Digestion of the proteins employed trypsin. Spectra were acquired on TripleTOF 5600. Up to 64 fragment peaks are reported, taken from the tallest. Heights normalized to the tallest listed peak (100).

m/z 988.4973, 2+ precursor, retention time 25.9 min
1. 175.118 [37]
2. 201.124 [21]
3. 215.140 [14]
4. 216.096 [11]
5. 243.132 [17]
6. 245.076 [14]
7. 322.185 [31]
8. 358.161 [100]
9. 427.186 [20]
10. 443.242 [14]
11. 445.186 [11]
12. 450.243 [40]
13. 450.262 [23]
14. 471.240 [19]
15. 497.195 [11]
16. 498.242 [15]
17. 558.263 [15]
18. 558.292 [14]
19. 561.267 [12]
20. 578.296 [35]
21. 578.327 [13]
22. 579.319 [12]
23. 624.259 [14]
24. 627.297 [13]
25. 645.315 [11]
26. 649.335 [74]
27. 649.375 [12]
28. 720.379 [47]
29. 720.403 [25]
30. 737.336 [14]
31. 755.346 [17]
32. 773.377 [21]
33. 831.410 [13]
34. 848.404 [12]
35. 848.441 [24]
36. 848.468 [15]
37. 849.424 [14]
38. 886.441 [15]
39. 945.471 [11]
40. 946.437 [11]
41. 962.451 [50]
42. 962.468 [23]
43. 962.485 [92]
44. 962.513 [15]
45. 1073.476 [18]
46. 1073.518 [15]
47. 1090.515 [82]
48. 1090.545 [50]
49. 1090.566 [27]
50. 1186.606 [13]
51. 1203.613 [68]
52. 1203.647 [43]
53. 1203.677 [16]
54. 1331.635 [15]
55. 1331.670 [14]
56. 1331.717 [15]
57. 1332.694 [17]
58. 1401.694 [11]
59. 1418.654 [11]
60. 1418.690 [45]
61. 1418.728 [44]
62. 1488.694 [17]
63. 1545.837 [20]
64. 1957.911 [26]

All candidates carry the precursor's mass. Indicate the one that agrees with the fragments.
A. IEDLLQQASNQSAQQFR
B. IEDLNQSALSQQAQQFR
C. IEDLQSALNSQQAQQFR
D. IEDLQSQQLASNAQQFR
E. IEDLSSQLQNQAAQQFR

Option E. Matched ions (b and y): 8 for A, 8 for B, 8 for C, 8 for D and 18 for E.

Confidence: secure
Peak identities:
y1	175.12
y2	322.19
y3	450.24
y4	578.30
y5	649.34
y6	720.38
y7	848.44
y8	962.49
y9	1090.55
y10	1203.61
y11	1331.67
y12	1418.73
b2	243.13
b3	358.16
b4	471.24
b5	558.26
b6	645.32
b7	773.38
b8	886.44
y4-NH3	561.27
y7-NH3	831.41
y8-NH3	945.47
y9-NH3	1073.52
y10-NH3	1186.61
y12-NH3	1401.69
y13-NH3	1488.69
b6-H2O	627.30
b7-H2O	755.35
a2	215.14
int LS	201.12
int SQ	216.10
int ED	245.08